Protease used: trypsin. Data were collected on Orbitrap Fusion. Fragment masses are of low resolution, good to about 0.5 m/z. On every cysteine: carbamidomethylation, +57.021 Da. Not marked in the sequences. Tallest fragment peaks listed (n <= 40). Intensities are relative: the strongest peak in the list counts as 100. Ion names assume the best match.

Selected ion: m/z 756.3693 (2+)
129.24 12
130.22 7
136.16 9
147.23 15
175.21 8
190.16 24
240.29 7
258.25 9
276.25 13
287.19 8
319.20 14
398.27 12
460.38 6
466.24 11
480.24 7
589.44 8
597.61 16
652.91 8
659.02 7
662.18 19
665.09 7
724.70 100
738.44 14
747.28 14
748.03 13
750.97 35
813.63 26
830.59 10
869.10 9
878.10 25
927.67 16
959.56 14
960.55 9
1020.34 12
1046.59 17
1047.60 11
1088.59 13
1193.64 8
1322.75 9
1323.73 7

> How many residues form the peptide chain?
The peptide is 12 residues long.

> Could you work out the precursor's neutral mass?
In daltons, 1510.724, from (m/z − 1.00728) × 2.

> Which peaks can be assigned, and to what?
813.63 -> y7-17; 190.16 -> b1; 662.18 -> y11(2+); 1046.59 -> y9; 597.61 -> y10(2+); 147.23 -> y1; 319.20 -> b2; 747.28 -> precursor-18(2+); 959.56 -> y8; 276.25 -> y2; 129.24 -> y1-18; 1047.60 -> y9 iso1; 466.24 -> b3; 830.59 -> y7; 1322.75 -> y11; 258.25 -> y2-18; 960.55 -> y8 iso1; 1193.64 -> y10; 589.44 -> y5; 652.91 -> y11-18(2+); 1323.73 -> y11 iso1; 480.24 -> y8(2+); 460.38 -> y4

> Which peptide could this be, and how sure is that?
(+42.01)-M(+15.99)EFSELKEAIEK
Posterior probability: 0.99
Next best: -

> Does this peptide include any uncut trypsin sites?
Missed cleavages: 1; C-terminal to K7.

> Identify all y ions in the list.
y1, y2, y4, y5, y7, y8, y9, y10 and y11.